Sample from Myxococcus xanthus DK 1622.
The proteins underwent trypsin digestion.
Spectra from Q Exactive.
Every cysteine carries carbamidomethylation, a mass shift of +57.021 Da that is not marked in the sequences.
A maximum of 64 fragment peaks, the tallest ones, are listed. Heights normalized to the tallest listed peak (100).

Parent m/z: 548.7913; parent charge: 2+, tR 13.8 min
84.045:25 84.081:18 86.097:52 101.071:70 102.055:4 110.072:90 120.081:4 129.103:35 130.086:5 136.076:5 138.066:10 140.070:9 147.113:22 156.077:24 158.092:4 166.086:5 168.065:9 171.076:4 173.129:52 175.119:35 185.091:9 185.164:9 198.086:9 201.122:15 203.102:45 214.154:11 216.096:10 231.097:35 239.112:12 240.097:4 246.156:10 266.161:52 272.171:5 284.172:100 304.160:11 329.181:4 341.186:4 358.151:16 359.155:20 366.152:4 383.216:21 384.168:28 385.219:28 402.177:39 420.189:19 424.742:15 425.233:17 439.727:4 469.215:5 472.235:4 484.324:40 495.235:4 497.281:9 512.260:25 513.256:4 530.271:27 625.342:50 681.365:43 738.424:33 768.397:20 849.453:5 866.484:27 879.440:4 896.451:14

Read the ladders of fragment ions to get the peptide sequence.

The precursor sits at m/z 548.7913 with charge 2+, so the neutral mass is 1095.568 Da.

y fragments, read from the C-terminus, starting with one water and one proton (19.018):
y1 175.119: +156.101 = R
y2 246.156: +71.037 = A
y3 383.216: +137.060 = H
y4 512.260: +129.044 = E
y5 625.342: +113.082 = L/I
y6 738.424: +113.082 = L/I
y7 866.484: +128.060 = Q
Interval from the last y ion to the full peptide (MH+): 230.09 = possibly E + T, or M + V (order not shown)

Here is the b series, read from the N-terminus and starting from a proton (1.007):
b2 231.097: +230.090 = possibly E + T, or M + V (order not shown)
b3 359.155: +128.058 = Q
b4 472.235: +113.080 = L/I

The steps fix [gap 230.090]QLLEHAR, where a mass stands for residues that they leave open. I and L are not distinguished.

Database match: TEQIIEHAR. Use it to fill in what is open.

230.090: TE, 230.090 by calculation
The peptide's calculated mass is 1095.567 Da.

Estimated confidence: 99%
What each peak is:
  84.05 imm E-H2O
  86.10 imm L/I
  101.07 imm Q
  102.06 imm E
  110.07 imm H
  158.09 y(1)-NH3
  175.12 y(1)
  203.10 a(2)
  231.10 b(2)
  246.16 y(2)
  359.16 b(3)
  383.22 y(3)
  424.74 y(7)-H2O++
  425.23 y(7)-NH3++
  472.24 b(4)
  495.24 y(4)-NH3
  512.26 y(4)
  625.34 y(5)
  738.42 y(6)
  849.45 y(7)-NH3
  866.48 y(7)